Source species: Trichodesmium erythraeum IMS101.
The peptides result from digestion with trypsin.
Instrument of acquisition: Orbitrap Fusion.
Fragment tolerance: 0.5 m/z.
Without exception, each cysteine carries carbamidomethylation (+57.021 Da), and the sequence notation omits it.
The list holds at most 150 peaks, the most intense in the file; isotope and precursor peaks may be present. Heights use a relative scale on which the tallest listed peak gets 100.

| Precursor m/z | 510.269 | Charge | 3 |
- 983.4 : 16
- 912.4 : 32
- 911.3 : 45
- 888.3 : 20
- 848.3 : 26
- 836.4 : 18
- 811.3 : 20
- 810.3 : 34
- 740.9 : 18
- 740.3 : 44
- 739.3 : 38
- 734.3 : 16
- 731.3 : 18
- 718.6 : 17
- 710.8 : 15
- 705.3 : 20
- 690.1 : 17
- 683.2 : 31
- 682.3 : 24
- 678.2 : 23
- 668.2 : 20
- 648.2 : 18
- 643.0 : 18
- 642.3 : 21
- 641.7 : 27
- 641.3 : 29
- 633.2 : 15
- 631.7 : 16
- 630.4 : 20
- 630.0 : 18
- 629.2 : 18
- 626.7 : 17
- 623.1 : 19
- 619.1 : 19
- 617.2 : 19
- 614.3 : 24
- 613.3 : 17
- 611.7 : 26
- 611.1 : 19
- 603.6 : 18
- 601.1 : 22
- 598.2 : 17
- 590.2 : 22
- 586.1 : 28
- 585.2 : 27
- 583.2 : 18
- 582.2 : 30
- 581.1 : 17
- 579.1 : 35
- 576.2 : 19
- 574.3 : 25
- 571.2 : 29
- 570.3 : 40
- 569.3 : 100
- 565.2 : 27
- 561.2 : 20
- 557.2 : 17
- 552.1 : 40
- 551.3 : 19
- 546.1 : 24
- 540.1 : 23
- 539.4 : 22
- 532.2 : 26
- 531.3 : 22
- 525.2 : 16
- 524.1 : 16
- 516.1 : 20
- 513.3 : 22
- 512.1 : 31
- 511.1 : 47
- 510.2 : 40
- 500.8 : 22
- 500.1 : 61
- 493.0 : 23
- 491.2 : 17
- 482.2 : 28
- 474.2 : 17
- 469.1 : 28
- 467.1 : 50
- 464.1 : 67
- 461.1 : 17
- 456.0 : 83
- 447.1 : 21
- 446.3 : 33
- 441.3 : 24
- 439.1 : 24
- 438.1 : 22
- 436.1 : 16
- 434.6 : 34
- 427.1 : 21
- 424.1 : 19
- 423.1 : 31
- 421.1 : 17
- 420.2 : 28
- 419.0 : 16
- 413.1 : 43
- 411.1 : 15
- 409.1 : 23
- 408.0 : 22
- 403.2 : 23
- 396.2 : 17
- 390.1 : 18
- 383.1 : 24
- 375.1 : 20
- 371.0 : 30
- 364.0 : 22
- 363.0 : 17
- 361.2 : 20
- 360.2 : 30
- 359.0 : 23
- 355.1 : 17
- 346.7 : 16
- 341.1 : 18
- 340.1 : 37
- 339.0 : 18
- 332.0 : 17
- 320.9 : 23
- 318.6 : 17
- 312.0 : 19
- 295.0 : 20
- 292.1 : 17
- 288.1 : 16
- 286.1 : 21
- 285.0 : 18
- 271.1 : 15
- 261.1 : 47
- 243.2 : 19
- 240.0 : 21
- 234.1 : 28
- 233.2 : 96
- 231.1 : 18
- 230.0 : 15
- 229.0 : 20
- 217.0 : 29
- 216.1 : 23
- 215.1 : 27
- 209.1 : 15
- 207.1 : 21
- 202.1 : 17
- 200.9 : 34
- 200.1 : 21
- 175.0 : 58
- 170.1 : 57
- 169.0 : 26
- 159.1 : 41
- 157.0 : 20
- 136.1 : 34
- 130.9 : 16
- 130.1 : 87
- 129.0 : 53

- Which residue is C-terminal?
  R, arginine.

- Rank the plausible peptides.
  FLEPMTAGILSGHR
Assignment confidence: 99%

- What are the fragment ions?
  175.0 -> y_1, 261.1 -> b_2, 312.0 -> y_2, 390.1 -> b_3, 439.1 -> y_4-NH3, 456.0 -> y_4 or y_9++, 469.1 -> b_4-H2O, 569.3 -> y_5, 682.3 -> y_6, 739.3 -> y_7, 810.3 -> y_8, 811.3 -> y_8 13C, 911.3 -> y_9, 912.4 -> y_9 13C

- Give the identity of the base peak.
  That's y_5 at m/z 569.3, in other words the last 5 residues (LSGHR), charge 1+.

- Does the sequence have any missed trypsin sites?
  None present.

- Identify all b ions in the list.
  b2 and b3.

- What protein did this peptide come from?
  5-oxoprolinase (ATP-hydrolyzing) (Tery_1019, Q117C9), residues 1259 to 1272.